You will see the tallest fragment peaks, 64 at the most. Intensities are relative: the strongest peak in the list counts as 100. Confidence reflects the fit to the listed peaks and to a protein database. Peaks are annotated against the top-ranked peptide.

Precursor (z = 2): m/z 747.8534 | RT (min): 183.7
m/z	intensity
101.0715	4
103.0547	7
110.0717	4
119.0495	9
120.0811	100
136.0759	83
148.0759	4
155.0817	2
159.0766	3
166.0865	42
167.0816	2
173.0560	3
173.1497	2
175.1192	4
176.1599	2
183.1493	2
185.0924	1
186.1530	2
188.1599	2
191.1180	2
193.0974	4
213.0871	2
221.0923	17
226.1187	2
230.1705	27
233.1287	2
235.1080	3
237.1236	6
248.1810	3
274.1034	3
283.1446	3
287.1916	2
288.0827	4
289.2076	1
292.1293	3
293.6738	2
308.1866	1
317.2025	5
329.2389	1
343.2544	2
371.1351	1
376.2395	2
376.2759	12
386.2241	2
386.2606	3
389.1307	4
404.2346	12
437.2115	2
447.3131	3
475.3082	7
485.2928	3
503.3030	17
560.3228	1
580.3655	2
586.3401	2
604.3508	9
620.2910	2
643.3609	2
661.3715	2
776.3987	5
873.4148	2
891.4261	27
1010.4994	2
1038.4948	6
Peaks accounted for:
120.0811,immonium F
136.0759,immonium Y
148.0759,y1-H2O
159.0766,int. TG
166.0865,y1
173.0560,int. GD
193.0974,int. YG-CO
221.0923,int. YG
230.1705,cleaved tag
237.1236,y2
274.1034,int. TGD
288.0827,int. GDD
289.2076,a1
292.1293,int. YGA
317.2025,b1
376.2395,a2
386.2241,b2-H2O
389.1307,int. TGDD
404.2346,b2
475.3082,a3
485.2928,b3-H2O
503.3030,b3
586.3401,b4-H2O
604.3508,b4
643.3609,b5-H2O
661.3715,b5
776.3987,b6
873.4148,b7-H2O
891.4261,b7
1010.4994,a8
1038.4948,b8
Top hit: (+229.16)-SSVTGDDFYGAF
Assignment confidence: near certain
Close rivals: none
Explained intensity: 81% | Bond coverage: 10 of 11 | Order not shown by the fragments: Y9-G10

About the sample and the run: Sample source (organism): Emiliania huxleyi. Protease for the digest: trypsin. Spectra from Q Exactive HF, fragmentation method HCD.